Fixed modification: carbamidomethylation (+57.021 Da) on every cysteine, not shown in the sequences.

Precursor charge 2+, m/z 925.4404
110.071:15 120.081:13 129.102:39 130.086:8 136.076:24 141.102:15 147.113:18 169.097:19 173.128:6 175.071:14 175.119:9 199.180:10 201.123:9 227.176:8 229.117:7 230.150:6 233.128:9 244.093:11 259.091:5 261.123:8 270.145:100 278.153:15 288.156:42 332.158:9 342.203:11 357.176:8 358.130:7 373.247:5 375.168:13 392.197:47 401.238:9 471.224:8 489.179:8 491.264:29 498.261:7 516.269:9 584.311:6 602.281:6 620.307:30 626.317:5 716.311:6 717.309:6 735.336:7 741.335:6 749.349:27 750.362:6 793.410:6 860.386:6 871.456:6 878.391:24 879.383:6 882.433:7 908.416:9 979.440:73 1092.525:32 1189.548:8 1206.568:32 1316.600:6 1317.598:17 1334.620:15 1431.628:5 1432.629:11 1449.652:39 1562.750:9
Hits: {"SSLLDQNLTEEEVNMK": "99%"}
PTMs: none; Calculated monoisotopic mass: 1848.8775 Da; Matched intensity: 78%; Bonds covered: 14 of 15; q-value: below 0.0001; Neutral mass: 1848.866 Da; Order not fixed by the main ion series: none
Peaks accounted for: 129.102 [y1-H2O+], 130.086 [y1-NH3+], 147.113 [y1+], 173.128 [int(SL-CO)], 175.071 [b2+], 199.180 [int(LL-CO)], 201.123 [int(SL)], 227.176 [int(LL)], 229.117 [int(LD)], 244.093 [int(DQ)], 259.091 [int(EE)], 261.123 [y2-NH3+], 270.145 [b3-H2O+], 278.153 [y2+], 288.156 [b3+], 342.203 [int(LLD)], 357.176 [int(LDQ)], 373.247 [a4+], 375.168 [y3-NH3+], 392.197 [y3+], 401.238 [b4+], 491.264 [y4+], 498.261 [b5-H2O+], 516.269 [b5+], 620.307 [y5+], 626.317 [b6-H2O+], 741.335 [b7-NH3+], 749.349 [y6+], 860.386 [y7-H2O+], 871.456 [b8+], 878.391 [y7+], 979.440 [y8+], 1092.525 [y9+], 1189.548 [y10-NH3+], 1206.568 [y10+], 1317.598 [y11-NH3+], 1334.620 [y11+], 1432.629 [y12-NH3+], 1449.652 [y12+], 1562.750 [y13+]

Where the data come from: Sampled organism(s): Mus musculus. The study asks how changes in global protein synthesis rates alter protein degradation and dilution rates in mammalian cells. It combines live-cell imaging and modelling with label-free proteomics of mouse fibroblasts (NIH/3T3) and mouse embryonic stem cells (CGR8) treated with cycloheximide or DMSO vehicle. Protein cleavage by trypsin. Fragmentation: HCD; instrument: Orbitrap Exploris 480.